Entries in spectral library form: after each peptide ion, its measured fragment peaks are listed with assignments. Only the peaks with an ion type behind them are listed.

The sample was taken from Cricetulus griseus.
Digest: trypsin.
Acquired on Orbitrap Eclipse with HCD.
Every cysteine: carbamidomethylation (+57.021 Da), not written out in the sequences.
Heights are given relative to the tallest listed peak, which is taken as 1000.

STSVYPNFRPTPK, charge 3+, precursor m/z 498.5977
1119.596 (117) <y9>
956.533 (682) <y8>
939.511 (36) <y8-17>
859.480 (119) <y7>
745.441 (30) <y6>
713.374 (64) <int. PNFRPT>
695.362 (35) <y12-17^2+>
653.353 (375) <y11^2+>
644.347 (49) <y11-18^2+>
609.837 (98) <y10^2+>
598.369 (29) <y5>
560.303 (909) <y9^2+>
551.297 (89) <y9-18^2+>
492.594 (62) <prec-18^3+>
478.770 (1000) <y8^2+>
469.765 (119) <y8-18^2+>
430.243 (35) <y7^2+>
357.178 (29) <b4-18>
350.172 (36) <int. SVY>
258.109 (126) <b3-18>
244.166 (125) <y2>
226.156 (33) <y2-18>
212.104 (35) <int. PN>
189.087 (230) <b2>
187.108 (139) <int. SV>
171.077 (132) <b2-18>
161.092 (285) <a2>
159.113 (188) <int. SV-28>
147.113 (30) <y1>
136.076 (399) <immonium Y>
129.103 (81) <y1-18>
Chance of being right: 99%